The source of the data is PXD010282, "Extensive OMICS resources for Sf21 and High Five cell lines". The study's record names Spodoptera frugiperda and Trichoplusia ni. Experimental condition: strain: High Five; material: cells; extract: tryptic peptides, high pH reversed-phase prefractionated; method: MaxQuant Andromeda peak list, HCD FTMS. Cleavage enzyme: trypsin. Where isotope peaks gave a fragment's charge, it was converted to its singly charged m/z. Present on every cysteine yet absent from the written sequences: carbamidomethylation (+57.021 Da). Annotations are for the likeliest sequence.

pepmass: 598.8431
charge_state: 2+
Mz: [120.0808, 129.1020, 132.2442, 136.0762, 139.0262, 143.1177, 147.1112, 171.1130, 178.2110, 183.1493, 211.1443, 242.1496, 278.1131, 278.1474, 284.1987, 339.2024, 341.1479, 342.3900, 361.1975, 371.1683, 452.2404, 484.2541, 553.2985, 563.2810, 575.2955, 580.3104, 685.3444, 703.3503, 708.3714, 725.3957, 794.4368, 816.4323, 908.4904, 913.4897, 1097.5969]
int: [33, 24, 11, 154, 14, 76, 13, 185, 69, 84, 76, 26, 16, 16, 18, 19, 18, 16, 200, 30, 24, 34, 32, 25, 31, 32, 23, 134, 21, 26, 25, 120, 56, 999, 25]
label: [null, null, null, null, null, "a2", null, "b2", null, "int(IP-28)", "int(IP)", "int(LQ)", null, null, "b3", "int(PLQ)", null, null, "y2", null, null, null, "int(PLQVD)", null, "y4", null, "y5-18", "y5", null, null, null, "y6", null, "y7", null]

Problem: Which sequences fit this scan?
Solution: AVIPLQVDWR
Confidence: confident, 99%
Other candidates: -

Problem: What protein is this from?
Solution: Cathepsin O-like (LOC113500148, A0A7E5W822, Trichoplusia ni), residues 139 to 148.

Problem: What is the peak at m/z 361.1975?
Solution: m/z 361.1975 represents y2, namely the last 2 residues (WR), charge 1+.

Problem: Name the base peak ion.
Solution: Peak at m/z 913.4897, assigned y7: the last 7 residues (PLQVDWR), charge 1+.

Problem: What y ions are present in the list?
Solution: y2, y4, y5, y6 and y7.